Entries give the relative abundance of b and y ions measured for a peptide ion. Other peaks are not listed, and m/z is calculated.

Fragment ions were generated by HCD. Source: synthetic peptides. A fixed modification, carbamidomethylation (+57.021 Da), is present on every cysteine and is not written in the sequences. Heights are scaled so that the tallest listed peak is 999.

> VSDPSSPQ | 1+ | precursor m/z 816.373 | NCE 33
147.076 80 y1+
187.108 20 b2+
244.129 999 y2+
302.135 40 b3+
331.161 170 y3+
399.187 30 b4+
486.219 10 b5+
515.246 170 y5+
573.251 110 b6+
630.273 20 y6+

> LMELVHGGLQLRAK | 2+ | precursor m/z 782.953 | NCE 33
147.113 20 y1+
245.132 280 b2+
374.174 639 b3+
487.258 230 b4+
487.335 30 y4+
490.293 889 y9++
539.828 90 y10++
586.327 70 b5+
596.370 110 y11++
615.394 60 y5+
660.891 120 y12++
674.382 60 b12++
709.900 20 b13++
723.386 130 b6+
726.411 100 y13++
780.407 40 b7+
785.499 150 y7+
837.429 40 b8+
842.521 799 y8+
979.580 999 y9+
1078.648 310 y10+
1191.732 70 y11+
1320.775 70 y12+

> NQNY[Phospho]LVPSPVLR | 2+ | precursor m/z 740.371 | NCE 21
175.119 40 y1+
243.109 90 b2+
288.203 20 y2+
357.152 20 b3+
484.324 40 y4+
571.356 30 y5+
600.181 100 b4+
619.321 30 y10++
668.409 999 y6+
683.350 30 y11++
713.265 160 b5+
767.477 170 y7+
812.334 519 b6+
880.561 110 y8+
909.387 10 b7+
1123.591 30 y9+
1237.634 80 y10+
1305.624 20 b11+

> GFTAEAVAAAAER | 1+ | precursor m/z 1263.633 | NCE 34
175.119 999 y1+
205.097 30 b2+
304.162 80 y2+
306.145 150 b3+
375.199 120 y3+
377.182 150 b4+
446.236 190 y4+
506.225 140 b5+
517.273 190 y5+
577.262 519 b6+
588.310 150 y6+
676.330 260 b7+
687.378 80 y7+
747.367 270 b8+
758.416 799 y8+
818.404 210 b9+
887.458 70 y9+
889.441 120 b10+
958.495 100 y10+
960.479 70 b11+
1059.543 50 y11+
1089.521 40 b12+

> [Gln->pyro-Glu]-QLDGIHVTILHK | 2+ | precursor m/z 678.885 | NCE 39
147.113 649 y1+
225.123 320 b2+
284.172 699 y2+
340.150 250 b3+
397.172 270 b4+
397.256 190 y3+
424.261 180 y7++
510.256 60 b5+
510.340 50 y4+
611.388 170 y5+
647.315 999 b6+
710.456 130 y6+
746.383 430 b7+
847.431 430 b8+
960.515 210 b9+
1073.599 120 b10+

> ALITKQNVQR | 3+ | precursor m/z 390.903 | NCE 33
175.119 270 y1+
185.128 240 b2+
264.181 10 b5++
303.178 160 y2+
386.725 360 y6++
402.246 90 y3+
437.249 450 y7++
493.791 160 y8++
516.289 400 y4+
550.333 20 y9++
644.347 999 y5+
772.442 350 y6+
873.490 220 y7+

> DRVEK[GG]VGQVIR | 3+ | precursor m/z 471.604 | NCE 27
175.119 60 y1+
258.169 10 y4++
272.135 30 b2+
286.679 10 y5++
288.203 90 y2+
336.214 20 y6++
371.204 40 b3+
371.696 160 b5++
387.271 210 y3+
421.230 90 b6++
449.741 30 b7++
457.283 30 y7++
500.246 200 b4+
513.770 30 b8++
515.330 200 y4+
563.304 20 b9++
572.352 999 y5+
671.420 170 y6+
742.384 130 b5+
841.453 30 b6+
898.474 10 b7+

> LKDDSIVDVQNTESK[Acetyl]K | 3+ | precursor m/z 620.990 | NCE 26
147.113 70 y1+
242.186 60 b2+
317.218 80 y2+
317.674 30 y5++
374.695 40 y6++
386.216 20 b7++
404.250 270 y3+
438.725 150 y7++
443.729 410 b8++
472.240 40 b4+
488.259 80 y8++
493.264 90 b9++
533.293 270 y4+
557.293 80 b10++
559.272 100 b5+
595.307 60 y10++
614.314 60 b11++
634.341 400 y5+
664.838 40 b12++
672.356 460 b6+
748.384 999 y6+
771.425 260 b7+
874.439 30 y15++
876.442 430 y7+
886.452 959 b8+
975.511 70 y8+
985.520 300 b9+
1090.537 180 y9+
1113.579 90 b10+
1189.606 20 y10+
1227.622 20 b11+

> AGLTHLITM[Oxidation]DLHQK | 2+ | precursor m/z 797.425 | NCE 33
129.066 50 b2+
147.113 50 y1+
242.150 160 b3+
275.171 360 y2+
343.198 130 b4+
412.230 500 y3+
480.257 629 b5+
525.314 480 y4+
535.271 50 b10++
557.800 20 y9++
593.341 999 b6+
626.329 360 y10++
640.341 100 y5+
660.342 140 b12++
676.853 160 y11++
706.425 440 b7+
724.372 200 b13++
761.906 30 y13++
787.377 90 y6+
807.472 110 b8+
888.424 350 y7+
954.508 30 b9+
1001.508 460 y8+
1069.535 250 b10+
1114.593 300 y9+
1182.619 190 b11+
1251.651 110 y10+
1319.678 70 b12+
1352.699 20 y11+
1465.783 20 y12+

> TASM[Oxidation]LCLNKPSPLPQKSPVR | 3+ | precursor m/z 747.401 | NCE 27
173.092 250 b2+
175.119 250 y1+
406.243 999 y7++
407.159 125 b4+
511.311 250 y9++
603.354 375 y11++
667.401 125 y12++
715.363 250 b13++
724.423 250 y13++
780.965 375 y14++
811.478 999 y7+
860.980 999 y15++
917.522 500 y16++
991.040 250 y17++
1021.615 250 y9+
1034.556 624 y18++
1205.700 125 y11+

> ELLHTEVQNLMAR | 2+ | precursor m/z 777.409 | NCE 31
175.119 110 y1+
243.134 240 b2+
246.156 50 y2+
356.218 10 b3+
377.197 60 y3+
490.281 40 y4+
493.277 140 b4+
532.772 10 b9++
594.325 70 b5+
599.803 639 y10++
604.324 90 y5+
656.346 120 y11++
712.888 30 y12++
723.367 40 b6+
732.382 210 y6+
822.436 40 b7+
831.451 280 y7+
950.494 20 b8+
960.493 450 y8+
1061.541 999 y9+
1064.537 20 b9+
1177.621 20 b10+
1198.600 320 y10+
1311.684 60 y11+

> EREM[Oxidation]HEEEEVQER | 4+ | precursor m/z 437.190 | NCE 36
175.119 490 y1+
286.151 120 b2+
304.162 440 y2+
350.148 310 b5++
414.669 509 b6++
415.194 729 b3+
432.220 999 y3+
479.190 599 b7++
531.289 140 y4+
543.711 539 b8++
562.229 120 b4+
608.233 190 b9++
699.288 140 b5+
828.331 100 b6+

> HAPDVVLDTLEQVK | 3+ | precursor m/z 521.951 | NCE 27
147.113 60 y1+
209.103 170 b2+
246.181 30 y2+
308.687 10 y5++
310.164 90 b6++
359.211 30 y6++
366.706 60 b7++
374.240 50 y3+
421.183 100 b4+
424.219 20 b8++
473.266 50 y8++
474.743 30 b9++
503.282 230 y4+
520.251 819 b5+
595.806 10 b11++
616.366 210 y5+
619.320 999 b6+
717.414 290 y6+
732.404 80 b7+
832.441 629 y7+
847.431 80 b8+
945.525 350 y8+
948.479 40 b9+
1044.594 10 y9+